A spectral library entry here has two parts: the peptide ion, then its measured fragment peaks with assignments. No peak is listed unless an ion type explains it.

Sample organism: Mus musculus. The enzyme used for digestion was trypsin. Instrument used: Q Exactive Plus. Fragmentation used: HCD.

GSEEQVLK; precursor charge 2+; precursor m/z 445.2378
72.082 35 V immonium
84.045 22 E-H2O immonium
84.082 53 K-NH3 immonium
86.097 100 L/I immonium
101.072 12 Q immonium
102.056 40 E immonium
117.066 26 a_2
127.051 13 b_2-H2O
129.103 91 y_1-H2O
130.087 20 y_1-NH3
145.061 18 b_2
147.113 51 y_1
242.186 6 y_2-H2O
260.197 25 y_2
359.265 6 y_3
487.326 7 y_4
616.370 24 y_5
727.398 8 y_6-H2O
745.411 17 y_6
Confidence: 99%